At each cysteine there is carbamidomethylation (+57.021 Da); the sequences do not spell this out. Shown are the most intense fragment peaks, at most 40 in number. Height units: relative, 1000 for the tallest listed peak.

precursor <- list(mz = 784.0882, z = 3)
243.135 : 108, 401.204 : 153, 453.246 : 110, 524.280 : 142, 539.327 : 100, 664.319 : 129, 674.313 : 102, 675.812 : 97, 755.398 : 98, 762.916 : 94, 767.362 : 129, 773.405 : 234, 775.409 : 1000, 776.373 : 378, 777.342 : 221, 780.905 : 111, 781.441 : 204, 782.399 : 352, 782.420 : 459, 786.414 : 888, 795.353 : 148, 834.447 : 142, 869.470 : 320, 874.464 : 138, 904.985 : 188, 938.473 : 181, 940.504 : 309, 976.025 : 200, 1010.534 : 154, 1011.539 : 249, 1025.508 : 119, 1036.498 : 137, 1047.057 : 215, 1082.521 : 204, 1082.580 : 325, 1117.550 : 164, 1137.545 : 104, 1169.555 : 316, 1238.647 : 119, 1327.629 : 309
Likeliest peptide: SVAAAAAAAAAASKPSNPLVAFEHK - 90%
Modified residues: none | Formula: C104H168N30O32 | Precursor mass error: -0.6 ppm | Matched intensity: 26% | Cleavages seen: 10 of 24 | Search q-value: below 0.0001 | Observed mass: 2349.243 Da
Fragment annotation:
y23 2+	1082.58
y17 2+	869.47
y19 2+	940.50
y21 2+	1011.54
y22 2+	1047.06
y20 2+	976.03
y18 2+	904.99
b7-H2O	524.28
y11	1238.65
b6-H2O	453.25
b10	755.40
y14 2+	762.92

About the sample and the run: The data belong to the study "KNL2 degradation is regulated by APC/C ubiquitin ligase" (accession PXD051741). Organism of origin: Arabidopsis thaliana. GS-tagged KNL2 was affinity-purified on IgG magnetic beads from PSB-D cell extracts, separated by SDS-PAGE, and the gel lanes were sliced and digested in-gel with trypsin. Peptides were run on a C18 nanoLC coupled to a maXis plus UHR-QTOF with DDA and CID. The digestion used trypsin. Data were collected on maXis.